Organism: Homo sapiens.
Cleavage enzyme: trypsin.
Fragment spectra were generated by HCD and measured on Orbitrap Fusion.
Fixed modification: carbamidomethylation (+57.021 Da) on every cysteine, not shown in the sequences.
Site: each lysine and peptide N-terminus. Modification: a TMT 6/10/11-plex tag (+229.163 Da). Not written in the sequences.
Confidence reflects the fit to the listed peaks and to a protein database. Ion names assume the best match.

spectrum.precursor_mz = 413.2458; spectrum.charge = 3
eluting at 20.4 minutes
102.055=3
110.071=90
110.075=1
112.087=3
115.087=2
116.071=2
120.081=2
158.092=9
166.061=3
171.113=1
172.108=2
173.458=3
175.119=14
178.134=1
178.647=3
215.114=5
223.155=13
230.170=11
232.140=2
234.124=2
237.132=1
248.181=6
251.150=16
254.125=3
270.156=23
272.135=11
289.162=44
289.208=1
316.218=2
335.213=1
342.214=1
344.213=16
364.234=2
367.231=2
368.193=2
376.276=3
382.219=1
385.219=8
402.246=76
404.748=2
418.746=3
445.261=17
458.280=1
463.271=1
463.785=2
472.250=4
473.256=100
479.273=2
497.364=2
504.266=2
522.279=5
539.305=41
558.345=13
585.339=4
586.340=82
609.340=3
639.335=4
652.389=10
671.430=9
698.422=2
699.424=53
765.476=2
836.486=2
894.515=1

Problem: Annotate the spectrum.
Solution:
* 102.055 = E immonium
* 110.071 = H immonium
* 112.087 = R-NH3 immonium
* 158.092 = y1-NH3
* 171.113 = internal-LG
* 175.119 = y1
* 215.114 = y2-NH3
* 223.155 = internal-LH-CO
* 230.170 = whole tag
* 232.140 = y2
* 251.150 = internal-LH
* 270.156 = y5++
* 272.135 = y3-NH3
* 289.162 = y3
* 316.218 = a1
* 344.213 = b1
* 364.234 = internal-LLH
* 385.219 = y4-NH3
* 402.246 = y4
* 418.746 = b5++
* 445.261 = a2
* 473.256 = b2
* 522.279 = y5-NH3
* 539.305 = y5
* 558.345 = a3
* 586.340 = b3
* 652.389 = y6
* 671.430 = a4
* 699.424 = b4
* 765.476 = y7
* 836.486 = b5
* 894.515 = y8

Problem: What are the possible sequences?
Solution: NELLHLGGR, probability 99%

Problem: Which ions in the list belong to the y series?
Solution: y1, y2, y3, y4, y5, y6, y7 and y8.

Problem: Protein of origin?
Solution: Superkiller complex protein 3 (SKIC3, Q6PGP7), residues 756 to 764.

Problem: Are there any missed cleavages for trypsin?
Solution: Zero missed sites.

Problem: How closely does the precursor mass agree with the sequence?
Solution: Since the calculated m/z is 413.2453, the error works out to +1.1 ppm.